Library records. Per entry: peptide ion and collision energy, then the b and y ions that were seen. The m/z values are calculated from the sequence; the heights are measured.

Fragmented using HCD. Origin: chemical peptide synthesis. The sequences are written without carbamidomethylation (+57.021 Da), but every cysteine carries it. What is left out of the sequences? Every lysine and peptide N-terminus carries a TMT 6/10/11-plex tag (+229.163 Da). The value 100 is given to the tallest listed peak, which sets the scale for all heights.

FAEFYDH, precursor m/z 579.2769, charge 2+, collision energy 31
(156.077,100) = y1,
(271.104,39) = y2,
(377.239,8) = b1,
(434.167,8) = y3,
(448.276,8) = b2,
(577.318,37) = b3,
(581.235,5) = y4,
(724.387,36) = b4,
(781.315,2) = y6,
(887.450,15) = b5,
(1002.477,64) = b6

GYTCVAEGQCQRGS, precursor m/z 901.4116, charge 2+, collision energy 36
(163.071,1) = y2,
(287.192,43) = b1,
(319.172,10) = y3,
(447.231,13) = y4,
(450.255,51) = b2,
(551.303,36) = b3,
(607.262,11) = y5,
(711.333,62) = b4,
(735.320,5) = y6,
(792.342,100) = y7,
(810.402,65) = b5,
(820.380,42) = b12++,
(848.890,15) = b13++,
(881.439,62) = b6,
(921.384,23) = y8,
(992.421,48) = y9,
(1010.481,59) = b7,
(1067.503,17) = b8,
(1091.490,17) = y10,
(1195.562,21) = b9,
(1251.521,20) = y11,
(1352.568,20) = y12,
(1355.592,6) = b10,
(1515.631,7) = y13

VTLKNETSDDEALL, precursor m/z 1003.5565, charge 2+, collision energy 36
(245.186,4) = y2,
(329.239,17) = b1,
(430.286,9) = b2,
(543.370,5) = b3,
(622.884,10) = b7++,
(666.400,7) = b8++,
(723.914,41) = b9++,
(781.427,100) = b10++,
(845.949,96) = b11++,
(881.467,54) = b12++,
(900.628,3) = b4,
(938.009,8) = b13++,
(1014.671,2) = b5,
(1143.714,3) = b6,
(1446.820,2) = b9,
(1561.847,1) = b10,
(1690.890,1) = b11

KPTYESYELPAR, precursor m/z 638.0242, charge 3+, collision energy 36
(175.119,31) = y1,
(294.218,30) = b1++,
(342.744,1) = b2++,
(343.209,13) = y3,
(393.268,12) = b3++,
(456.293,30) = y4,
(474.800,13) = b4++,
(539.321,30) = b5++,
(582.837,33) = b6++,
(585.336,10) = y5,
(587.428,17) = b1,
(663.322,2) = y11++,
(664.369,28) = b7++,
(728.890,100) = b8++,
(748.399,9) = y6,
(785.432,24) = b9++,
(835.431,25) = y7,
(869.477,9) = b11++,
(964.473,14) = y8,
(1077.635,1) = b5,
(1127.537,12) = y9,
(1164.667,2) = b6,
(1228.584,4) = y10,
(1325.637,50) = y11,
(1456.772,2) = b8

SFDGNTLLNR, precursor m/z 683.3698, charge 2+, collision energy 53
(175.119,100) = y1,
(289.162,18) = y2,
(317.202,61) = b1,
(402.246,10) = y3,
(464.271,31) = b2,
(515.330,7) = y4,
(579.298,89) = b3,
(616.378,2) = y5,
(636.319,50) = b4,
(750.362,50) = b5,
(787.442,16) = y7,
(851.410,8) = b6,
(902.469,1) = y8

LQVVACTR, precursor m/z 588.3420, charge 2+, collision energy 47
(175.119,80) = y1,
(276.167,21) = y2,
(343.254,60) = b1,
(436.197,7) = y3,
(471.313,100) = b2,
(507.234,12) = y4,
(570.381,61) = b3,
(606.303,9) = y5,
(669.450,22) = b4,
(705.371,6) = y6,
(740.487,10) = b5,
(833.430,7) = y7,
(900.517,1) = b6

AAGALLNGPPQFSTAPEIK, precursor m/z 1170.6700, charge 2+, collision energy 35
(301.207,16) = b1,
(372.244,15) = b2,
(376.276,38) = y1,
(429.266,16) = b3,
(489.360,24) = y2,
(500.303,61) = b4,
(613.387,67) = b5,
(618.402,3) = y3,
(715.455,100) = y4,
(722.406,15) = y11++,
(726.471,45) = b6,
(786.492,26) = y5,
(840.514,46) = b7,
(887.540,14) = y6,
(897.536,42) = b8,
(956.541,2) = y16++,
(974.572,21) = y7,
(994.588,5) = b9,
(1091.641,1) = b10,
(1121.640,15) = y8,
(1219.700,6) = b11,
(1249.699,3) = y9,
(1346.752,15) = y10,
(1366.768,5) = b12,
(1443.804,22) = y11,
(1453.800,3) = b13,
(1500.826,17) = y12,
(1554.848,4) = b14,
(1614.869,7) = y13,
(1625.885,6) = b15,
(1727.953,3) = y14,
(1851.980,1) = b17,
(1965.064,1) = b18

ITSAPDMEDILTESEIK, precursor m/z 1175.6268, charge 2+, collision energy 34
(343.254,56) = b1,
(376.276,62) = y1,
(444.302,32) = b2,
(489.360,35) = y2,
(531.334,53) = b3,
(602.371,100) = b4,
(618.402,12) = y3,
(699.424,2) = b5,
(705.434,35) = y4,
(814.451,42) = b6,
(834.477,14) = y5,
(874.945,2) = y13++,
(910.463,1) = y14++,
(935.525,27) = y6,
(945.491,8) = b7,
(1048.609,22) = y7,
(1074.534,11) = b8,
(1161.693,27) = y8,
(1189.561,35) = b9,
(1276.720,10) = y9,
(1302.645,13) = b10,
(1405.762,4) = y10,
(1415.729,9) = b11,
(1516.777,3) = b12,
(1536.803,11) = y11,
(1645.819,2) = b13,
(1748.883,17) = y13,
(1819.920,2) = y14,
(1861.894,2) = b15,
(1906.952,2) = y15

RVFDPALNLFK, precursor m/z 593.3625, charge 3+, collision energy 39
(193.639,1) = b1++,
(316.708,2) = b3++,
(374.221,100) = b4++,
(376.276,16) = y1,
(386.271,1) = b1,
(422.748,6) = b5++,
(458.266,14) = b6++,
(514.808,8) = b7++,
(523.344,23) = y2,
(571.830,13) = b8++,
(628.372,2) = b9++,
(636.428,7) = y3,
(747.435,8) = b4,
(750.471,7) = y4,
(863.555,2) = y5,
(915.525,3) = b6,
(1031.645,5) = y7,
(1142.652,1) = b8

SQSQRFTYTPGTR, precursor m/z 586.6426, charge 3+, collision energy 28
(175.119,100) = y1,
(215.624,10) = y4++,
(276.167,2) = y2,
(317.202,10) = b1,
(333.188,5) = y3,
(408.730,98) = b5++,
(430.241,42) = y4,
(445.261,15) = b2,
(471.738,3) = y8++,
(482.264,14) = b6++,
(531.289,30) = y5,
(532.293,24) = b3,
(532.788,15) = b7++,
(549.788,7) = y9++,
(613.817,12) = y10++,
(614.320,29) = b8++,
(657.333,7) = y11++,
(660.351,8) = b4,
(664.843,88) = b9++,
(694.352,21) = y6,
(721.363,8) = y12++,
(741.881,27) = b11++,
(792.404,57) = b12++,
(795.400,19) = y7,
(942.468,23) = y8

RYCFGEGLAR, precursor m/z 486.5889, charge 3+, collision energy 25
(175.119,100) = y1,
(180.124,1) = y3++,
(193.639,18) = b1++,
(246.156,14) = y2,
(275.171,7) = b2++,
(301.666,3) = y6++,
(355.186,12) = b3++,
(359.240,6) = y3,
(375.201,2) = y7++,
(386.271,4) = b1,
(416.262,72) = y4,
(428.720,6) = b4++,
(457.231,12) = b5++